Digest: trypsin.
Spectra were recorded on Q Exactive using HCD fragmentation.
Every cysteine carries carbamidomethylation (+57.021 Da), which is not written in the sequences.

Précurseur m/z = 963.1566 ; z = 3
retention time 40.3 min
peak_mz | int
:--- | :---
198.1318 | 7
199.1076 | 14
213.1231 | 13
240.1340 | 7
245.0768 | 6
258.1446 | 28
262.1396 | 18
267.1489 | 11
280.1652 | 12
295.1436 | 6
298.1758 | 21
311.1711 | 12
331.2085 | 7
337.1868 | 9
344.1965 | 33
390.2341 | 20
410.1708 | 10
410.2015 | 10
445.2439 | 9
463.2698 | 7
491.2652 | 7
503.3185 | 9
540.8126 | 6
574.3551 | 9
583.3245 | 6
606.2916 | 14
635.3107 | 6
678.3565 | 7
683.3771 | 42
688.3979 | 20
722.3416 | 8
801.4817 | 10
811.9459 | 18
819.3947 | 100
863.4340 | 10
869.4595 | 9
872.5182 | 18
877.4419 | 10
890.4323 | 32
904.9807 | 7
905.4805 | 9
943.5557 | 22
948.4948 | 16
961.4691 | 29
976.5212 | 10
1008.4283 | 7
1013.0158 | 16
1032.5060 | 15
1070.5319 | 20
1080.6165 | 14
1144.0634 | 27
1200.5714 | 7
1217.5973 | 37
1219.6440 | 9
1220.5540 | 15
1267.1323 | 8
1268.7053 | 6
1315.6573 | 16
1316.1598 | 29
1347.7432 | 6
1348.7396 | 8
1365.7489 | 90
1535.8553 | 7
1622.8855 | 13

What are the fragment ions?
262.1396  y2 +DK
390.2341  y3 +K
503.3185  y4 +L
574.3551  y5 +A
688.3979  y6 +N
801.4817  y7 +I
872.5182  y8 +A
943.5557  y9 +A
1080.6165  y10 +H
540.8126  y10²⁺
1268.7053  y12 +ST
1365.7489  y13 +P
683.3771  y13²⁺
1535.8553  y15 +GL
1622.8855  y16 +S
811.9459  y16²⁺
869.4595  y17²⁺ +D
904.9807  y18²⁺ +A
948.4948  y19²⁺ +S
1013.0158  y20²⁺ +E
1070.5319  y21²⁺ +D
1144.0634  y22²⁺ +F
1217.5973  y23²⁺ +F
1267.1323  y24²⁺ +V
1315.6573  y25²⁺ +P
877.4419  y25³⁺
258.1446  b3 +GVT
863.4340  b8
1347.7432  y13-H2O
240.1340  b3-H2O
337.1868  b4-H2O
583.3245  b6-H2O
199.1076  internal TP
245.0768  internal DE
267.1489  internal FF-CO
280.1652  internal VTP-H2O
295.1436  internal FF
298.1758  internal VTP
344.1965  internal PVF
410.1708  internal FFD
445.2439  internal TPVF
491.2652  internal PVFF
606.2916  internal PVFFD
905.4805  y18²⁺ isotope
1316.1598  y25²⁺ isotope
1348.7396  y13-H2O isotope

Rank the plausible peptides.
GVTPVFFDESADSGLPSTHAAINALKDK
Chance of being right: 0.99
Likely interfering peptide: GNPTVEAEVHLESGFVGMAAAPSGASTGSR (3+, m/z 962.79): y7 635.3107, y8 722.3416, y9 819.3947, y10 890.4323, y11 961.4691, y12 1032.5060